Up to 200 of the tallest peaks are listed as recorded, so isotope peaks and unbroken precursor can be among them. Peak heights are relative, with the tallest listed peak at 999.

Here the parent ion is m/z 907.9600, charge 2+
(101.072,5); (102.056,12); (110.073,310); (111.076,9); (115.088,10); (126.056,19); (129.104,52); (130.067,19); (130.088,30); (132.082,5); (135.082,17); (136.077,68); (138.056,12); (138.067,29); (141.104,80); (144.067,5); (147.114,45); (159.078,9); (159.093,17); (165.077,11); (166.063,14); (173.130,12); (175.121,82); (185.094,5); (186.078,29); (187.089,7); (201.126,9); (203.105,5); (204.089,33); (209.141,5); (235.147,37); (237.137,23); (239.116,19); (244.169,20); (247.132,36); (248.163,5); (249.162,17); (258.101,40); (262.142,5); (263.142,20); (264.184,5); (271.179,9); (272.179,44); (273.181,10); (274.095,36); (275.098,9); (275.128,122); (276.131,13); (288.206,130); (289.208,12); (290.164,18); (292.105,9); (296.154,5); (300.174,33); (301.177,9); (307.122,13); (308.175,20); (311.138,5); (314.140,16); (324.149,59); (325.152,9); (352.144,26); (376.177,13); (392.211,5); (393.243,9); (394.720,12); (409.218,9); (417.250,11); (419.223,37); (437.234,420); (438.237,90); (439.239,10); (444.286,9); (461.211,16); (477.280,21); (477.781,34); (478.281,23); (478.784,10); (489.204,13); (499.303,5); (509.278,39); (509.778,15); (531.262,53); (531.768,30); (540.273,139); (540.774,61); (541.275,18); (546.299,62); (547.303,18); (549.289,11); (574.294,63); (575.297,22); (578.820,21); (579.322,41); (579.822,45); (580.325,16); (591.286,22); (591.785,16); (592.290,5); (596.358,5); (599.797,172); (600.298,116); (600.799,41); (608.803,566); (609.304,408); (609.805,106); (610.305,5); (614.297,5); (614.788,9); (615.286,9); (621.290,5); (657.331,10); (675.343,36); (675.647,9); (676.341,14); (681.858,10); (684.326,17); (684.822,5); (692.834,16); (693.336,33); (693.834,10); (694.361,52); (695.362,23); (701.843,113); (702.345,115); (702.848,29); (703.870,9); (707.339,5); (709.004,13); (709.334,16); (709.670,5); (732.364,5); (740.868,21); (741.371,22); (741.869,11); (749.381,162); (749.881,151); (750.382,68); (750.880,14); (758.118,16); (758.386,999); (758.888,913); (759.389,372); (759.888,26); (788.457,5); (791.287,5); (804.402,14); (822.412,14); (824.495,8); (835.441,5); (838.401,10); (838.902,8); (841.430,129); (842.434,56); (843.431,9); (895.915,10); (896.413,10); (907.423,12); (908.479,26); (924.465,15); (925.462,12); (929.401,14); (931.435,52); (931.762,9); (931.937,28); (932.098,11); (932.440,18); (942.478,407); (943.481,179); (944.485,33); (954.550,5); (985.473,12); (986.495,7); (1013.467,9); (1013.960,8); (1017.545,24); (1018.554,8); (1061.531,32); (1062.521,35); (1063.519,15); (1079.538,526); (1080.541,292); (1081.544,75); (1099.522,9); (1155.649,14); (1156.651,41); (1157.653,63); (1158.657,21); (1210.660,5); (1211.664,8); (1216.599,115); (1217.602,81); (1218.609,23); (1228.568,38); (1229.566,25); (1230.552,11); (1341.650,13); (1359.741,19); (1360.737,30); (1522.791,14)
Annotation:
- 102.056: imm(E)
- 110.073: imm(H)
- 111.076: imm(H) isotope
- 136.077: imm(Y)
- 144.067: a1
- 159.093: imm(W)
- 175.121: y1
- 239.116: int(HT)
- 247.132: int(HH-CO)
- 271.179: y2-NH3
- 272.179: int(IW-CO)
- 273.181: int(IW-CO) isotope
- 275.128: int(HH)
- 276.131: int(HH) isotope
- 288.206: y2
- 289.208: y2 isotope
- 296.154: int(WH-CO)
- 300.174: int(IW)
- 301.177: int(IW) isotope
- 324.149: int(WH)
- 325.152: int(WH) isotope
- 376.177: int(HHT)
- 417.250: y3
- 437.234: int(IWH)
- 438.237: int(IWH) isotope
- 439.239: int(IWH) 2nd isotope
- 461.211: int(WHH)
- 540.273: y8++
- 540.774: y8++ isotope
- 541.275: y8++ 2nd isotope
- 574.294: int(IWHH)
- 575.297: int(IWHH) isotope
- 599.797: y9-H2O++
- 600.298: y9-H2O++ isotope
- 600.799: y9-H2O++ 2nd isotope
- 608.803: y9++
- 609.304: y9++ isotope
- 609.805: y9++ 2nd isotope
- 610.305: y9++ 3rd isotope
- 692.834: y10-H2O++
- 693.336: y10-NH3++
- 693.834: y10-NH3++ isotope
- 694.361: y5
- 695.362: y5 isotope
- 701.843: y10++
- 702.345: y10++ isotope
- 702.848: y10++ 2nd isotope
- 749.381: y11-H2O++
- 749.881: y11-H2O++ isotope
- 750.382: y11-H2O++ 2nd isotope
- 750.880: y11-H2O++ 3rd isotope
- 758.386: y11++
- 758.888: y11++ isotope
- 759.389: y11++ 2nd isotope
- 759.888: y11++ 3rd isotope
- 841.430: y6
- 842.434: y6 isotope
- 843.431: y6 2nd isotope
- 924.465: y7-H2O
- 925.462: y7-H2O isotope
- 942.478: y7
- 943.481: y7 isotope
- 944.485: y7 2nd isotope
- 1061.531: y8-H2O
- 1062.521: y8-NH3
- 1063.519: y8-NH3 isotope
- 1079.538: y8
- 1080.541: y8 isotope
- 1081.544: y8 2nd isotope
- 1216.599: y9
- 1217.602: y9 isotope
- 1218.609: y9 2nd isotope
Candidates, best first: {"[Acetyl]-EKIWHHTFYNELR": "probable, 95%"}
Modified residues: acetylation on the N-terminus; Monoisotopic mass: 1813.8900 Da; Precursor error: +8.5 ppm; Share of listed intensity explained: 79%; Precursor neutral mass: 1813.905 Da; Order not shown by the fragments: E1-K2, Y9-N10

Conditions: Taxon: Homo sapiens. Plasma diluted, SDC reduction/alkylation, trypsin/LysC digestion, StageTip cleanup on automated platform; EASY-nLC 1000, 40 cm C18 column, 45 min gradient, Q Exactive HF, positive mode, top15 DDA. Conditions of this sample: material: blood plasma; clinical group: obesity; extract: undepleted plasma digest. Fragmentation used: HCD.